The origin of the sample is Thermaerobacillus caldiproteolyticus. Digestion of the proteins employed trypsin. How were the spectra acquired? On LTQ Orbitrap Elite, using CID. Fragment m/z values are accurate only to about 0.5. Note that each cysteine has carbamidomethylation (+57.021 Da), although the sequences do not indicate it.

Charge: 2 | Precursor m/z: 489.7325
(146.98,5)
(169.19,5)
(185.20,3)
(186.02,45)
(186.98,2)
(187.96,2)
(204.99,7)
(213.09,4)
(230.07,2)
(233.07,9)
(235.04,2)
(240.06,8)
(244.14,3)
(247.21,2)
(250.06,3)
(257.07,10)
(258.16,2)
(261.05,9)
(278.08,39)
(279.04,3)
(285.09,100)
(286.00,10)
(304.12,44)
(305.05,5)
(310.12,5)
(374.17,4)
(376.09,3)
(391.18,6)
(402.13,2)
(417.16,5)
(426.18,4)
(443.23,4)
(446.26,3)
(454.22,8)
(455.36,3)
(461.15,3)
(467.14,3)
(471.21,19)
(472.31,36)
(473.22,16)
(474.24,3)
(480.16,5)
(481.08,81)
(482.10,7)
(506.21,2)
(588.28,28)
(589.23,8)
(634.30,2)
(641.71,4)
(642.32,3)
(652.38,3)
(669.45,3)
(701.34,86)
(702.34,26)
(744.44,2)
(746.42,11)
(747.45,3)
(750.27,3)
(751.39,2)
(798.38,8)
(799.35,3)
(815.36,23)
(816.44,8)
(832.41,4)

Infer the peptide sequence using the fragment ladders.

The precursor is at m/z 489.7325, its charge is 2+, and its neutral mass is 977.450 Da.

y series, read from the C-terminus, beginning at water plus a proton (19.018):
y2 310.12: +291.10 = tentatively C(+57.02) + M, or K/Q + Y, order unknown
y3 473.22: +163.10 = Y
y4 588.28: +115.06 = D
y5 701.34: +113.06 = L/I
y6 815.36: +114.02 = N
Subtract the last y ion from the whole peptide (MH+): 163.10 = Y

b ladder, read from the N-terminal end, beginning with a proton (1.007):
b2 278.08: +277.07 = tentatively N + Y, order unknown
b3 391.18: +113.10 = L/I
b4 506.21: +115.03 = D
b6 832.41: +326.20 = a mass that would fit Y + Y
Taking water and the last b ion from MH+ leaves 128.04 = K/Q

b 832.41 plus y 310.12 differs from the neutral mass plus two protons by 163.06 = Y

The matching sequence is YNLDYYK, which has a calculated mass of 977.449 Da. The mass differences alone cannot distinguish L from I or K from Q.

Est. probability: 99%
Assignments:
- y2, 310.12
- y3, 473.22
- y4, 588.28
- y5, 701.34
- y6, 815.36
- b2, 278.08
- b3, 391.18
- b4, 506.21
- b6, 832.41
- y6-NH3, 798.38
- b2-NH3, 261.05
- b3-NH3, 374.17
- a2, 250.06
- precursor-H2O++, 481.08
- y3 M+1, 474.24
- y4 M+1, 589.23
- y5 M+1, 702.34
- y6-NH3 M+1, 799.35
- y6 M+1, 816.44